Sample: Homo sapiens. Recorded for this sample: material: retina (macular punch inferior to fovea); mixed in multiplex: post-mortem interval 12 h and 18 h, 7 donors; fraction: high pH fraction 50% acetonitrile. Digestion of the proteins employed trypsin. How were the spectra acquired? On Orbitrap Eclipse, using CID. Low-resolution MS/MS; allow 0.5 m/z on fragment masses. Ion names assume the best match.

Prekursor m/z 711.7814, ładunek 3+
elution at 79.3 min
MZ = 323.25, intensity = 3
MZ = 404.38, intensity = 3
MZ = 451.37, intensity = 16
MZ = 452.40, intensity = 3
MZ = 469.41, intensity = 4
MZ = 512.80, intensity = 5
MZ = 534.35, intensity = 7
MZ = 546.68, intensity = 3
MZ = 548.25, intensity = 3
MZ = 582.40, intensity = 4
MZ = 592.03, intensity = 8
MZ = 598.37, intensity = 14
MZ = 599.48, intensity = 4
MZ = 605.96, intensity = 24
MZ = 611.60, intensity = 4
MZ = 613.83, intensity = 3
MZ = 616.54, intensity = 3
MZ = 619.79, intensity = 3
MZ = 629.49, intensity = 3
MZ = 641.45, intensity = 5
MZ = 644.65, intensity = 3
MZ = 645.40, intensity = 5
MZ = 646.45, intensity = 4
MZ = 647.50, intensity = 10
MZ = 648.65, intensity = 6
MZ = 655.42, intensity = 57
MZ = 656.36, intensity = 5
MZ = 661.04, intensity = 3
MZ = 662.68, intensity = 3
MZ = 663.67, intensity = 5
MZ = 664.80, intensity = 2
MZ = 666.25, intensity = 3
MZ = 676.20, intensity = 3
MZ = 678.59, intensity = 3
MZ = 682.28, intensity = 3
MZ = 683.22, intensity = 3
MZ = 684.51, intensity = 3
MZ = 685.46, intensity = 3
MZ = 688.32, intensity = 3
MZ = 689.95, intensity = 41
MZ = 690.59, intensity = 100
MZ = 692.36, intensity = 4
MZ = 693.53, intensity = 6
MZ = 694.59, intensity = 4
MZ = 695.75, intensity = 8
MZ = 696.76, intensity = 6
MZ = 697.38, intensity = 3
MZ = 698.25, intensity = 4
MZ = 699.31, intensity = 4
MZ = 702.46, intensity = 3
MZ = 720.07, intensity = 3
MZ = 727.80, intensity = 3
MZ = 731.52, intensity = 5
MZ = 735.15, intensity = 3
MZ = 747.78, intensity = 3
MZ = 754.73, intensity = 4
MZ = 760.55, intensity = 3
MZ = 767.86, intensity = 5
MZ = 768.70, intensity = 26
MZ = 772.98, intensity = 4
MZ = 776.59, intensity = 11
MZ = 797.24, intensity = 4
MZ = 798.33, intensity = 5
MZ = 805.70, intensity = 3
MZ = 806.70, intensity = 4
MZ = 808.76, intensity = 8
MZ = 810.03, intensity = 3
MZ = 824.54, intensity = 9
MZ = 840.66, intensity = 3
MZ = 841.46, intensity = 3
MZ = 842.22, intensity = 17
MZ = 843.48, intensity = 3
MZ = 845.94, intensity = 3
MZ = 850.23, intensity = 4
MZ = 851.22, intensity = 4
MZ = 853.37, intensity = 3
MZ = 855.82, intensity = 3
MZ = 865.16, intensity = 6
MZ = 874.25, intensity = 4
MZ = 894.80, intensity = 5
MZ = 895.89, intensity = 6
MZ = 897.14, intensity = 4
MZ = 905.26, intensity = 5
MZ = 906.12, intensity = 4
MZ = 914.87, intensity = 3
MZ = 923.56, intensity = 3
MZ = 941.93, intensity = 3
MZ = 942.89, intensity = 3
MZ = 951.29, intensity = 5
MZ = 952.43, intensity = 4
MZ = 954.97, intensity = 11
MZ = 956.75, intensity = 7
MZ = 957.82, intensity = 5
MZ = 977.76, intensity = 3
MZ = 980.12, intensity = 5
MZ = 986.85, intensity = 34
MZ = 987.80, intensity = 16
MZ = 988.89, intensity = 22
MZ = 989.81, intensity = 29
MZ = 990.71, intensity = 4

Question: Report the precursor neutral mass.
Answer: 2132.322 Da. Working: subtract the proton mass 1.00728 from the m/z, then multiply by 3.

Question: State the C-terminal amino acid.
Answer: Lysine, K.

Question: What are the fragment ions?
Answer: 451.37 [y_1], 598.37 [y_2], 824.54 [y_4], 923.56 [y_5], 605.96 [b_5^2], 655.42 [b_6^2], 768.70 [b_8^2], 842.22 [b_9^2], 689.95 [y_9-18^2], 452.40 [y_1+i], 599.48 [y_2+i]

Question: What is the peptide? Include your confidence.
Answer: [TMTpro]-K[TMTpro]LSSWVLLM[Oxidation]K[TMTpro] 99%

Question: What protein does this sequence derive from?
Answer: Alpha-1-antitrypsin (SERPINA1, P01009), residues 258 to 267.

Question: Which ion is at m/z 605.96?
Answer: That's b_5^2 at m/z 605.96, in other words the first 5 residues (KLSSW), charge 2+.

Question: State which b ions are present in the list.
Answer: b5, b6, b8 and b9.